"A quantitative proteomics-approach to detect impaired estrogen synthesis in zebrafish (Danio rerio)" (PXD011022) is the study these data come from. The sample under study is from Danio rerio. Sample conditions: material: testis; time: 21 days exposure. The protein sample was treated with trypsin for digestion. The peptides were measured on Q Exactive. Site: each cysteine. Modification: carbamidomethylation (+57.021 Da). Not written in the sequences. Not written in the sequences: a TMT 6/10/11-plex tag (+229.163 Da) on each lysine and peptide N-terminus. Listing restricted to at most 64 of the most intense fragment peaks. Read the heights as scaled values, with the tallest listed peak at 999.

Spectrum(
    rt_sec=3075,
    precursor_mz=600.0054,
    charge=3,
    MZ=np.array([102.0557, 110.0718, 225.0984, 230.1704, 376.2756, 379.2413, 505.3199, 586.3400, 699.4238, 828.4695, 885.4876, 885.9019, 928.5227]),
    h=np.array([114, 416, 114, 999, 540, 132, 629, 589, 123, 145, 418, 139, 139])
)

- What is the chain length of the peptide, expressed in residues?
  Peptide length = 12 residues.

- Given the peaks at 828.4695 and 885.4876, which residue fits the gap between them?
  gap=57.0181; residue=glycine (G); residue mass=57.0215

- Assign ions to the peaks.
  y1 +K: 376.2756
y2 +E: 505.3199
b3 +INE: 586.3400
b4 +L: 699.4238
b5 +E: 828.4695
b6 +G: 885.4876
internal SH: 225.0984
immonium E: 102.0557
immonium H: 110.0718
tag ion: 230.1704

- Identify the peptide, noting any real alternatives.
  INELEGALSHEK
Conf.: very strong, 99%
Runners-up: n/a

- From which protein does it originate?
  Lamin-B1 isoform X1 (lmnb1, A0AC58GIK1), residues 322 to 333.